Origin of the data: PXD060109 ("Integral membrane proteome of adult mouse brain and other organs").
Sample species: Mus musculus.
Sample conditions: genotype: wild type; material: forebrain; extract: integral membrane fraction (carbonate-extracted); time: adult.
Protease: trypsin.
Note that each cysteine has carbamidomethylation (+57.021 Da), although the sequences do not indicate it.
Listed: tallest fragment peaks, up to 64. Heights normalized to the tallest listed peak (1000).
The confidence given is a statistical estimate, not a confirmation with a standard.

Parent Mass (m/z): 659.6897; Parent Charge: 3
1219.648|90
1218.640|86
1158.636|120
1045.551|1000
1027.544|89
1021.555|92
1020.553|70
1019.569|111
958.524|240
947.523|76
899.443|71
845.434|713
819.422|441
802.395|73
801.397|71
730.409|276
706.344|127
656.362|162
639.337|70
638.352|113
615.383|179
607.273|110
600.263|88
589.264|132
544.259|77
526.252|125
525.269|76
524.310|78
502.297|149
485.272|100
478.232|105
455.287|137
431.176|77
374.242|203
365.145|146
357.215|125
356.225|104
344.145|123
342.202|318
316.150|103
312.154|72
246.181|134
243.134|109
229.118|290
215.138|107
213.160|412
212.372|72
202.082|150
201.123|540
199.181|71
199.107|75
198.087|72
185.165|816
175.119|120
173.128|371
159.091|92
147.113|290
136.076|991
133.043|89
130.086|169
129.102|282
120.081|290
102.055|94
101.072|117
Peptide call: VIELSNYISLDDLQQVK
Conf.: 0.99
Runners-up: none
PTMs: none | Chemical formula: C88H145N21O30 | Matched intensity: 80% | Bond coverage: 14 of 16 | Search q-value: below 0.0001 | Source protein: Glycerophosphocholine cholinephosphodiesterase ENPP6 (Enpp6, Q8BGN3) | Position in protein: 252-268 | Protein's organism: Mus musculus | Observed mass: 1976.047 Da
Peak identities:
mz,ion
147.113,y1
246.181,y2
374.242,y3
502.297,y4
615.383,y5
730.409,y6
845.434,y7
958.524,y8
1045.551,y9
1158.636,y10
213.160,b2
342.202,b3
455.287,b4
656.362,b6
819.422,b7
129.102,y1-H2O
130.086,y1-NH3
357.215,y3-NH3
485.272,y4-NH3
1027.544,y9-H2O
524.310,b5-H2O
638.352,b6-H2O
639.337,b6-NH3
802.395,b7-NH3
185.165,a2
173.128,int. LS-CO
201.123,int. LS
202.082,int. SN
215.138,int. IE-CO
229.118,int. LD
243.134,int. IE
316.150,int. SLD
344.145,int. LDD
365.145,int. SNY
431.176,int. SLDD
478.232,int. LSNY
101.072,imm. Q
102.055,imm. E
136.076,imm. Y